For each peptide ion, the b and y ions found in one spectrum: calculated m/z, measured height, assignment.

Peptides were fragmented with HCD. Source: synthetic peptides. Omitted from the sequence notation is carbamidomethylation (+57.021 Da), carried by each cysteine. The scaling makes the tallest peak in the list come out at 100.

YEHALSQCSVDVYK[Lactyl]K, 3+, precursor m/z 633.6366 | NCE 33
* 147.113, 50.9% = y1
* 293.113, 4.5% = b2
* 305.184, 33.0% = y4(2+)
* 347.229, 66.3% = y2
* 351.166, 5.1% = b6(2+)
* 415.196, 14.9% = b7(2+)
* 430.172, 19.4% = b3
* 501.209, 31.7% = b4
* 510.292, 46.9% = y3
* 609.361, 28.6% = y4
* 614.293, 42.9% = b5
* 701.325, 18.2% = b6
* 724.388, 100.0% = y5
* 823.456, 32.4% = y6
* 829.384, 26.6% = b7
* 876.898, 37.5% = b14(2+)
* 910.488, 31.9% = y7

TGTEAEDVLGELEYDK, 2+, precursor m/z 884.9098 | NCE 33
* 147.113, 44.1% = y1
* 159.076, 28.6% = b2
* 260.124, 18.7% = b3
* 262.140, 18.8% = y2
* 389.167, 11.0% = b4
* 425.203, 40.6% = y3
* 554.246, 31.2% = y4
* 667.330, 34.5% = y5
* 704.273, 12.0% = b7
* 796.372, 10.6% = y6
* 853.394, 100.0% = y7
* 966.478, 50.6% = y8
* 1065.546, 21.7% = y9
* 1180.573, 47.9% = y10
* 1309.616, 40.2% = y11
* 1380.653, 33.4% = y12
* 1509.696, 15.6% = y13

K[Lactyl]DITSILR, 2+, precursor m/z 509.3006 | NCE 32
* 175.119, 44.2% = y1
* 288.203, 22.4% = y2
* 316.150, 100.0% = b2
* 401.287, 23.4% = y3
* 429.234, 23.2% = b3
* 530.282, 4.7% = b4
* 617.314, 3.4% = b5
* 702.451, 70.9% = y6
* 730.398, 3.0% = b6
* 817.478, 90.5% = y7

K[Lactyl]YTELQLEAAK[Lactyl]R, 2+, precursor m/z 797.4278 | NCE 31
* 175.119, 72.7% = y1
* 364.187, 54.3% = b2
* 375.235, 10.2% = y2
* 418.213, 6.5% = b6(2+)
* 444.251, 0.8% = y7(2+)
* 446.272, 7.2% = y3
* 465.234, 32.1% = b3
* 517.309, 29.6% = y4
* 539.277, 9.0% = b8(2+)
* 565.314, 8.3% = y9(2+)
* 594.277, 12.9% = b4
* 646.352, 36.3% = y5
* 707.361, 1.8% = b5
* 759.436, 58.3% = y6
* 835.420, 14.5% = b6
* 887.495, 70.8% = y7
* 1000.579, 36.9% = y8
* 1129.621, 33.7% = y9
* 1230.669, 100.0% = y10
* 1393.732, 3.0% = y11

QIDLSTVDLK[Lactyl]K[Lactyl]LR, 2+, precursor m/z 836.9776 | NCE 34
* 175.119, 39.8% = y1
* 242.150, 10.1% = b2
* 288.203, 13.3% = y2
* 357.177, 24.8% = b3
* 470.261, 4.1% = b4
* 488.319, 19.0% = y3
* 557.293, 2.9% = b5
* 688.435, 22.2% = y4
* 801.519, 52.2% = y5
* 916.546, 65.1% = y6
* 1015.615, 35.6% = y7
* 1116.662, 59.5% = y8
* 1203.694, 100.0% = y9
* 1316.778, 30.5% = y10
* 1431.805, 79.7% = y11
* 1544.889, 3.4% = y12

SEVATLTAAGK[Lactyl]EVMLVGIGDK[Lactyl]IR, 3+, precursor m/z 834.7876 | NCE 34
* 175.119, 31.5% = y1
* 217.082, 27.0% = b2
* 288.203, 9.0% = y2
* 316.150, 22.3% = b3
* 387.187, 13.2% = b4
* 488.319, 12.8% = y3
* 601.319, 6.4% = b6
* 603.346, 10.6% = y4
* 660.367, 50.4% = y5
* 773.452, 13.4% = y6
* 830.473, 100.0% = y7
* 929.541, 48.0% = y8
* 1042.625, 20.6% = y9
* 1173.666, 14.1% = y10
* 1272.734, 10.7% = y11
* 1329.690, 6.7% = b13
* 1401.777, 5.9% = y12

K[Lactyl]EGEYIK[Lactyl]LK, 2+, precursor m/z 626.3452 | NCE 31
* 147.113, 68.1% = y1
* 260.197, 31.0% = y2
* 330.166, 62.5% = b2
* 387.187, 14.0% = b3
* 460.313, 35.5% = y3
* 461.766, 1.6% = y7(2+)
* 516.230, 13.7% = b4
* 573.397, 12.9% = y4
* 679.293, 1.4% = b5
* 736.460, 21.9% = y5
* 792.377, 10.9% = b6
* 865.503, 8.1% = y6
* 922.524, 100.0% = y7
* 992.494, 0.7% = b7
* 1051.567, 34.1% = y8
* 1105.578, 0.8% = b8

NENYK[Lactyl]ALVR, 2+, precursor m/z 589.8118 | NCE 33
* 175.119, 87.4% = y1
* 244.093, 46.9% = b2
* 274.187, 22.1% = y2
* 358.136, 13.6% = b3
* 387.271, 25.9% = y3
* 411.248, 10.9% = y6(2+)
* 458.309, 78.8% = y4
* 521.199, 5.5% = b4
* 658.425, 64.5% = y5
* 821.488, 63.8% = y6
* 935.531, 100.0% = y7
* 1064.573, 6.7% = y8

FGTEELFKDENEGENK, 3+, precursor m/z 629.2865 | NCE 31
* 147.113, 65.0% = y1
* 205.097, 86.7% = b2
* 261.156, 57.6% = y2
* 306.145, 20.7% = b3
* 447.220, 37.1% = y4
* 531.739, 21.8% = y9(2+)
* 564.230, 8.9% = b5
* 576.262, 25.8% = y5
* 605.273, 67.9% = y10(2+)
* 661.815, 36.1% = y11(2+)
* 677.314, 15.8% = b6
* 690.305, 52.3% = y6
* 726.336, 52.8% = y12(2+)
* 790.857, 25.5% = y13(2+)
* 819.348, 16.5% = y7
* 824.383, 5.1% = b7
* 841.381, 47.0% = y14(2+)
* 869.892, 100.0% = y15(2+)
* 934.375, 61.1% = y8
* 1062.470, 36.8% = y9
* 1209.538, 27.5% = y10
* 1322.622, 1.0% = y11

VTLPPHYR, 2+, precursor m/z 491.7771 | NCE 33
* 175.119, 50.4% = y1
* 201.123, 19.2% = b2
* 286.651, 14.2% = y4(2+)
* 335.177, 57.6% = y5(2+)
* 338.182, 6.6% = y2
* 475.241, 3.6% = y3
* 572.294, 39.5% = y4
* 669.347, 100.0% = y5
* 782.431, 17.2% = y6
* 883.478, 13.1% = y7

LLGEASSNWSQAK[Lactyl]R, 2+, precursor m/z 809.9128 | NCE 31
* 175.119, 58.2% = y1
* 227.175, 63.4% = b2
* 284.197, 46.9% = b3
* 375.235, 22.2% = y2
* 413.239, 14.5% = b4
* 446.272, 33.2% = y3
* 481.246, 3.4% = y7(2+)
* 484.277, 4.1% = b5
* 524.762, 4.3% = y8(2+)
* 568.278, 6.7% = y9(2+)
* 571.309, 2.9% = b6
* 574.331, 20.8% = y4
* 603.797, 1.7% = y10(2+)
* 658.341, 0.7% = b7
* 661.363, 77.8% = y5
* 668.318, 2.0% = y11(2+)
* 696.829, 1.7% = y12(2+)
* 753.371, 1.8% = y13(2+)
* 772.384, 4.0% = b8
* 847.442, 53.4% = y6
* 958.463, 1.5% = b9
* 961.485, 49.1% = y7
* 1045.495, 2.8% = b10
* 1048.517, 52.4% = y8
* 1135.549, 100.0% = y9
* 1206.586, 63.6% = y10
* 1335.629, 8.8% = y11
* 1392.650, 79.2% = y12
* 1505.734, 2.2% = y13

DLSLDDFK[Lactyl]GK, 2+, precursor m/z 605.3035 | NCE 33
* 147.113, 7.2% = y1
* 204.134, 17.5% = y2
* 229.118, 56.0% = b2
* 316.150, 28.6% = b3
* 404.250, 37.9% = y3
* 429.234, 1.3% = b4
* 447.732, 1.2% = y7(2+)
* 532.251, 2.4% = b9(2+)
* 551.319, 30.2% = y4
* 666.346, 29.4% = y5
* 781.373, 91.7% = y6
* 894.457, 42.0% = y7
* 981.489, 100.0% = y8

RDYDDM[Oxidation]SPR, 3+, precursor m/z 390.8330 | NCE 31
* 136.589, 17.8% = y2(2+)
* 175.119, 57.6% = y1
* 180.106, 2.2% = y3(2+)
* 218.103, 0.7% = b3(2+)
* 253.623, 7.1% = y4(2+)
* 272.135, 32.6% = b2
* 272.172, 97.0% = y2
* 275.616, 2.0% = b4(2+)
* 311.137, 3.8% = y5(2+)
* 359.204, 100.0% = y3
* 406.648, 2.1% = b6(2+)
* 435.199, 45.9% = b3
* 506.239, 24.8% = y4
* 550.226, 68.8% = b4
* 621.266, 3.3% = y5
* 665.253, 72.3% = b5
* 736.293, 0.8% = y6
* 812.288, 4.9% = b6
* 899.320, 0.7% = b7

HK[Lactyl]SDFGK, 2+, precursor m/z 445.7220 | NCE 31
* 147.113, 61.4% = y1
* 204.134, 56.8% = y2
* 270.624, 1.2% = b4(2+)
* 338.182, 81.3% = b2
* 351.203, 83.0% = y3
* 377.193, 7.0% = y6(2+)
* 425.214, 10.0% = b3
* 466.230, 1.0% = y4
* 540.241, 100.0% = b4
* 553.262, 48.0% = y5
* 687.310, 11.0% = b5
* 744.331, 32.3% = b6
* 753.378, 61.1% = y6